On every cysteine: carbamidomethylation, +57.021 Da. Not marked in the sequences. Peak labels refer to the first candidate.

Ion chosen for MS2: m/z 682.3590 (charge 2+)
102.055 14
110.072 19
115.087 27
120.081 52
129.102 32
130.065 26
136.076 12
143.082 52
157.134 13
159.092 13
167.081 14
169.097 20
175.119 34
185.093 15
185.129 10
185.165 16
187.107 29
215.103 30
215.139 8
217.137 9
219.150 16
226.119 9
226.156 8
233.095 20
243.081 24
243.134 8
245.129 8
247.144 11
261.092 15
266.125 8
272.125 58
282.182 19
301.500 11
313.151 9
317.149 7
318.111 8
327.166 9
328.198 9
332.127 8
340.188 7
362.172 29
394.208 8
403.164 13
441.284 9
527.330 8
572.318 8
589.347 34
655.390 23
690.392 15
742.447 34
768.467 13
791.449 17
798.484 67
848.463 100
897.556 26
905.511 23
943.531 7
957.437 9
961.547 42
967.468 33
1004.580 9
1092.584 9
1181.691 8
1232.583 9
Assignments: 102.055 -> imm E | 115.087 -> a2 | 120.081 -> imm F | 143.082 -> b2 | 175.119 -> y1 | 272.125 -> b3 | 332.127 -> int. AEM | 403.164 -> b4 | 572.318 -> y5-17 | 589.347 -> y5 | 690.392 -> y6 | 791.449 -> y7 | 848.463 -> y8 | 943.531 -> y9-18 | 961.547 -> y9 | 1092.584 -> y10
Best candidate: AAEMLGTTPGFLR (almost certain)
Modified residues: none
Elemental formula: C60H98N16O18S
Cleavages seen: 8 of 12
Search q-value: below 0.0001
Protein match: Helix-turn-helix domain-containing protein (OGH68_19290, A0ABY6I977)
Species: Streptomyces peucetius
Precursor neutral mass: 1362.703 Da
Order not shown by the fragments: P9-L12

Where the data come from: Species of origin: Streptomyces peucetius subsp. caesius. The peptides come from proteins digested with trypsin. Run on Q Exactive HF, fragmented with HCD.